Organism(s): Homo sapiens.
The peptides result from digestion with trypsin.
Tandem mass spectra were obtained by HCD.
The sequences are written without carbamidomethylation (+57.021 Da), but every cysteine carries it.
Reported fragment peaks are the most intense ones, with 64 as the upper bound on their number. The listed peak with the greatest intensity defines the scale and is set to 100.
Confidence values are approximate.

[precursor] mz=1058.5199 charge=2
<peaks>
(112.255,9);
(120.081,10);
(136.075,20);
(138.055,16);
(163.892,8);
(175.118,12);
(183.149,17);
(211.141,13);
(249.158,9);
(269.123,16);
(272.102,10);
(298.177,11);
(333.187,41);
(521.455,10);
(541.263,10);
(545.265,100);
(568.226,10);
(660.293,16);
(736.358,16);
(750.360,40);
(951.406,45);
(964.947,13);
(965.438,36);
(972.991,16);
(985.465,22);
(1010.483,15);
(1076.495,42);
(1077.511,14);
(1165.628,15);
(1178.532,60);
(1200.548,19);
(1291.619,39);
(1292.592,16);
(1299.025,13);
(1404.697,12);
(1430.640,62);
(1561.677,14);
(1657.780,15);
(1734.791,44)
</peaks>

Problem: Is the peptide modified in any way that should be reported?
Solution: No, none.

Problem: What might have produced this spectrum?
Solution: GNPLSQDILNLYQDPDGTR, firm, 99%

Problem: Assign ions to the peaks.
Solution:
136.075	Imm-Y
175.118	y1+
183.149	int(PL-CO)
211.141	int(PL)
269.123	b3+
298.177	int(PLS)
333.187	y3+
541.263	int(PLSQD)
545.265	y5+
660.293	y6+
951.406	y8+
972.991	y17++
1165.628	b11+
1178.532	y10+
1291.619	y11+
1404.697	y12+

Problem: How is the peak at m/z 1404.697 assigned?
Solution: At m/z 1404.697: y12+, corresponding to the last 12 residues (ILNLYQDPDGTR), charge 1+.

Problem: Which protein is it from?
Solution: CCR4-NOT transcription complex subunit 6-like (CNOT6L, Q96LI5), residues 134 to 152.